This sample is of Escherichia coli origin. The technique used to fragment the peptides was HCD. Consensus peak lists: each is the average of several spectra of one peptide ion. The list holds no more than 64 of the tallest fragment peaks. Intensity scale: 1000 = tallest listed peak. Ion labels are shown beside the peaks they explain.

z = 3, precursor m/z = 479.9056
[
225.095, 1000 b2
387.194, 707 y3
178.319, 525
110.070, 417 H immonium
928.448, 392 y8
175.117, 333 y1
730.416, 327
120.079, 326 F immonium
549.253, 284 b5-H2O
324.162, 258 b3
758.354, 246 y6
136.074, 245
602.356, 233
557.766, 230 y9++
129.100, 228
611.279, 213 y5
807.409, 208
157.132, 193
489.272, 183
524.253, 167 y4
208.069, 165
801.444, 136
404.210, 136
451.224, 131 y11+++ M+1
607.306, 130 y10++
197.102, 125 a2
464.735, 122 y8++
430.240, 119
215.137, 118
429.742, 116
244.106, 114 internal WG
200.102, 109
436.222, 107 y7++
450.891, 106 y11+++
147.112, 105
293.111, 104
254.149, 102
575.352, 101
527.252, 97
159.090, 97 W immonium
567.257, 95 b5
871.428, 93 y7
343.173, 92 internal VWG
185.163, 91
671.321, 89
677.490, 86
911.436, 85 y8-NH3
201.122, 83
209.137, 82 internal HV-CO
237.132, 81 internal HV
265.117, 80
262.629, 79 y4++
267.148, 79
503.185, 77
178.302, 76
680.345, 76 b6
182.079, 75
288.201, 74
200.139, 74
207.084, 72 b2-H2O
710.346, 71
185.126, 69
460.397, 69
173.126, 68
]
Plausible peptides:
* SHVWGLFSHPDR - 99%
Molecular formula: C66H92N20O17; Calculated mass: 1436.6949 Da; Share of listed intensity explained: 57%; Bonds covered: 10 of 11; Source protein: Inner membrane protein YohC (yohC, P0AD17); Protein positions: 2-13; Order not fixed by the main ion series: P10-D11